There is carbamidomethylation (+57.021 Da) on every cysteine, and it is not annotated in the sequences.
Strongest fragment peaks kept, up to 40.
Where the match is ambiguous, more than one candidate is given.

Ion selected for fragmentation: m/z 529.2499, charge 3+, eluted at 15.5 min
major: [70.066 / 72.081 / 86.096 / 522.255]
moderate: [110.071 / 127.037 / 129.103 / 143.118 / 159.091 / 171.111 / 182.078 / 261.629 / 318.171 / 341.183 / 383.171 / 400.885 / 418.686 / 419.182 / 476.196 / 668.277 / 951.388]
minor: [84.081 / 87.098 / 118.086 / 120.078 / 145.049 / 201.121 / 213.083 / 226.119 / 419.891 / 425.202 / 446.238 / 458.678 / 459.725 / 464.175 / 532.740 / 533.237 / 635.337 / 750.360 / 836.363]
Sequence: DPNHFGPADLPDKY
Estimated confidence: 0.99
Formula: C72H100N18O23 | Calculated mass: 1584.7209 Da | Precursor mass error: +4.4 ppm | Bond coverage: 8 of 13 | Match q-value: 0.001 | Neutral mass: 1584.728 Da | Residues the ladder does not order: D1-P2, N3-G6, D12-K13
Fragment annotation: {"182.078": "y1", "425.202": "y3", "522.255": "y4", "261.629": "y4(2+)", "635.337": "y5", "318.171": "y5(2+)", "750.360": "y6", "459.725": "y8(2+)", "213.083": "b2", "668.277": "b6", "383.171": "b7(2+)", "836.363": "b8", "418.686": "b8(2+)", "951.388": "b9", "476.196": "b9(2+)", "532.740": "b10(2+)", "226.119": "int GPA", "341.183": "int PDK", "70.066": "Imm-P", "84.081": "Imm-K-NH3", "86.096": "Imm-L/I", "110.071": "Imm-H", "120.078": "Imm-F", "87.098": "Imm-L/I isotope", "533.237": "b10(2+) isotope"}

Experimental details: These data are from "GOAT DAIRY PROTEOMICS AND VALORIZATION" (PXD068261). The biological material was derived from Capra hircus. For digestion, trypsin was used.